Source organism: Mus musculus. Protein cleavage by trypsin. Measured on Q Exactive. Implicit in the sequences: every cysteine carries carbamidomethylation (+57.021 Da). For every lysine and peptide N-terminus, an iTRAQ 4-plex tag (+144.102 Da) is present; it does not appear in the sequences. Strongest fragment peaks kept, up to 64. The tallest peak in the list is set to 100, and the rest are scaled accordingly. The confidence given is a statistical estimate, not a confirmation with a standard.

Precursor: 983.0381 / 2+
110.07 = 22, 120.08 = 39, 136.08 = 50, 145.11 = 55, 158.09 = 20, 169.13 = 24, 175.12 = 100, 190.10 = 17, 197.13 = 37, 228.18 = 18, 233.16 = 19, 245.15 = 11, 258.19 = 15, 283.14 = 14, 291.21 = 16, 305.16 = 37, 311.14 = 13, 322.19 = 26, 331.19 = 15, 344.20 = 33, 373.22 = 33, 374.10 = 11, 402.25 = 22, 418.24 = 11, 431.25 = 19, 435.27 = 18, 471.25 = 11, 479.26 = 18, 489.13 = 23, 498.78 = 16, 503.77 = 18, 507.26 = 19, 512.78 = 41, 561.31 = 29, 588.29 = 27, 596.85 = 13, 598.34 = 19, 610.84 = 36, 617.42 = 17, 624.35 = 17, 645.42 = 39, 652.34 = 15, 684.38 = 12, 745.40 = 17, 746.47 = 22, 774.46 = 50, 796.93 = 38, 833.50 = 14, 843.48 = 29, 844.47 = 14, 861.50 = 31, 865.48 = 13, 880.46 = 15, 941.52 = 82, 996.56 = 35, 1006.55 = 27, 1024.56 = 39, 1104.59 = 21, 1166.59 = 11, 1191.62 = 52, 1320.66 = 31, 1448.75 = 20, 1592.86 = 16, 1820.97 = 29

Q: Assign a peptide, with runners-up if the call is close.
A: LDKESYPVFYLFR 99%

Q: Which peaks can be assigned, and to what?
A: y1 at 175.12; y7 at 941.52; whole tag at 145.11; y9 at 1191.62; imm Y at 136.08; b4 at 774.46; b6++ at 512.78; b6 at 1024.56; imm F at 120.08; b3 at 645.42; y11++ at 796.93; y2-NH3 at 305.16; int. PV at 197.13; b8++ at 610.84; a6 at 996.56; b2 at 373.22; int. PVF at 344.20; y10 at 1320.66; b5 at 861.50; b7++ at 561.31; b5-H2O at 843.48; b6-H2O at 1006.55; y2 at 322.19; int. PV-CO at 169.13; a4 at 746.47; int. KE at 402.25; y8 at 1104.59; y1-NH3 at 158.09; int. YPVF at 507.26; y4 at 598.34; b6-H2O++ at 503.77; y3 at 435.27; a3 at 617.42; y5 at 745.40; y11 at 1592.86; b1 at 258.19; int. KESY at 652.34; a5 at 833.50; int. FY-CO at 283.14; y6 at 844.47; int. FY at 311.14; b9++ at 684.38; y3-NH3 at 418.24

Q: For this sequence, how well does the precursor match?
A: The computed m/z is 983.0398; the error is therefore -1.8 ppm.

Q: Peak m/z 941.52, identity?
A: Peak m/z 941.52 -> y7: the last 7 residues (PVFYLFR), charge 1+.

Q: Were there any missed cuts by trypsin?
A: 1, namely after K3.